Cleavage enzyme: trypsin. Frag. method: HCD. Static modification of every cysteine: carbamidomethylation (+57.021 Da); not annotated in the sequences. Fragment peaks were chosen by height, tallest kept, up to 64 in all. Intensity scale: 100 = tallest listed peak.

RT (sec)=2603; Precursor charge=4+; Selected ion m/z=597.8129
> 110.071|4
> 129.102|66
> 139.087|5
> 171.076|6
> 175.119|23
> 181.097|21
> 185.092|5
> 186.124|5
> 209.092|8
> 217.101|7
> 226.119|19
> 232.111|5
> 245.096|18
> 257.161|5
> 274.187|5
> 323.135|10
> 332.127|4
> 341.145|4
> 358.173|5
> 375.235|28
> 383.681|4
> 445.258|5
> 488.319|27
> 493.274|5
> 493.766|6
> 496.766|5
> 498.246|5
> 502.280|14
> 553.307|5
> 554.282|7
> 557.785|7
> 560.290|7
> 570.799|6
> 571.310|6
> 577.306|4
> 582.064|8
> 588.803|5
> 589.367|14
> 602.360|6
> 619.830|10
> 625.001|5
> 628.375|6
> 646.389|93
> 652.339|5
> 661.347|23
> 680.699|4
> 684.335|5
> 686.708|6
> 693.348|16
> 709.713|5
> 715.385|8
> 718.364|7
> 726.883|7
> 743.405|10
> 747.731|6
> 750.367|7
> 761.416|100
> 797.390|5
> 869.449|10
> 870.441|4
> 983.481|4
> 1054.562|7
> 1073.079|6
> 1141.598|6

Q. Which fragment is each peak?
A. y7 761.416, y6 646.389, y3 375.235, y4 488.319, y1 175.119, b2-64 181.097, b2 245.096, b13^2+ 693.348, y5 589.367, y9^2+ 502.280, y7-18 743.405, y20^3+ 715.385, a2 217.101, b14^2+ 750.367, y9-17^2+ 493.766, y21^3+ 747.731, y6-18 628.375, y2 274.187, y8^2+ 445.258, int. DNK 358.173, y2-17 257.161, b13-18^2+ 684.335, int. PS 185.092, int. GK 186.124, y9-18^2+ 493.274, b3 332.127

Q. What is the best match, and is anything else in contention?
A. M[Oxidation]PSGKTARPNITDNKDGTITVR
Certainty: almost certain, 99%

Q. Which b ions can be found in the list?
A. b2, b3, b13 and b14.

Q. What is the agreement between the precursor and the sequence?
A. The mass error is -0.1 ppm, as the calculated m/z is 597.8130.

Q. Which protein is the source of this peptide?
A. Filamin-C (FLNC, Q14315), residues 1804 to 1825.